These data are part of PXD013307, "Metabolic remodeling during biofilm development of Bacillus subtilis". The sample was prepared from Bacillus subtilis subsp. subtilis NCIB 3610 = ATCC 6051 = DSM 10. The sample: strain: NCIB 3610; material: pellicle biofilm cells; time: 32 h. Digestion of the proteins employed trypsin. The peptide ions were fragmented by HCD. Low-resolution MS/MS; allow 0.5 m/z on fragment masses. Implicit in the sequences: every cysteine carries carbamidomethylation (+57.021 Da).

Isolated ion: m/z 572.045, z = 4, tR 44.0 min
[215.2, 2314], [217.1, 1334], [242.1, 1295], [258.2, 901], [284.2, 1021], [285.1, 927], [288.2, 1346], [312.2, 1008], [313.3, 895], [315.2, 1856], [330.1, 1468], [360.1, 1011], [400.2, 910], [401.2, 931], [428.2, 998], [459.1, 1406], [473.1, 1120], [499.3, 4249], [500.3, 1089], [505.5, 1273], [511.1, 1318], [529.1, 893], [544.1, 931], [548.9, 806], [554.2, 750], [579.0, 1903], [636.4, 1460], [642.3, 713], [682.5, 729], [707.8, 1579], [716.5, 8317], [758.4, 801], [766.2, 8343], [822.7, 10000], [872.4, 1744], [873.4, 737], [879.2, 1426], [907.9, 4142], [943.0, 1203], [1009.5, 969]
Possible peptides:
#1 LTDAAGILVCDFHNCVPVKR	secure, 99%
Bonds covered: 14 of 19 | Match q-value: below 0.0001 | Protein: Probable murein peptide carboxypeptidase (ykfA, O34851) | Position in protein: 236-255 | Taxon: Bacillus subtilis
Peak labels: 499.3 y4; 758.4 y6; 872.4 y7; 1009.5 y8; 579.0 y9^2; 636.4 y10^2; 716.5 y11^2; 766.2 y12^2; 822.7 y13^2; 548.9 y13^3; 879.2 y14^2; 907.9 y15^2; 215.2 b2; 330.1 b3; 401.2 b4; 529.1 b6; 642.3 b7; 312.2 b3-18; 511.1 b6-18 or y12^3; 500.3 y4+i; 873.4 y7+i